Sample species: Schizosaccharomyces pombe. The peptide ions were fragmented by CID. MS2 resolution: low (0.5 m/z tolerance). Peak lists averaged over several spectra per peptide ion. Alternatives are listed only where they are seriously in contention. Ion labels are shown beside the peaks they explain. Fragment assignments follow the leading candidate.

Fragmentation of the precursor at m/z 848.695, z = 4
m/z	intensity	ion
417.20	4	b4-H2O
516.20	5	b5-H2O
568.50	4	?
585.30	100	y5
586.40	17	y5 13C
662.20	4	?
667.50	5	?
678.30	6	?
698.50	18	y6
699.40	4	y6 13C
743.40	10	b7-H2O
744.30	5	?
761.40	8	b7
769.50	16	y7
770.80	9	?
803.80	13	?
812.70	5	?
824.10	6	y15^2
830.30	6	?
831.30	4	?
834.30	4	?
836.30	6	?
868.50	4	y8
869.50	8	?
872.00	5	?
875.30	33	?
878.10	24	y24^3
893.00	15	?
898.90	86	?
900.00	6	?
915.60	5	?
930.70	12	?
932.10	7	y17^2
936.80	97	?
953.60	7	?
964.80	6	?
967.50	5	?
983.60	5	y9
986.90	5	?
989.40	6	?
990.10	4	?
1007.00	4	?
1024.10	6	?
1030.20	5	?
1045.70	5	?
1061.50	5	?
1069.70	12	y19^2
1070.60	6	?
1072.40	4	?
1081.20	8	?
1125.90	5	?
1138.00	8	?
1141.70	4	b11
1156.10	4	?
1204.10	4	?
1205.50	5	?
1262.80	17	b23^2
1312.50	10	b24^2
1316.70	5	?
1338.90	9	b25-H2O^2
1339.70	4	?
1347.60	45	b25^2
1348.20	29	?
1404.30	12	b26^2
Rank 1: EASFVNIPVIALC[+57.0215]DTDSILNHVDVAIPINNK
Match confidence: firm
PTMs: carbamidomethylation on C13
Elemental formula: C150H243N39O48S
Theoretical neutral mass: 3390.7493 Da
From protein: Small ribosomal subunit protein uS2B (rps002, Q9P546)
Residues: 139-169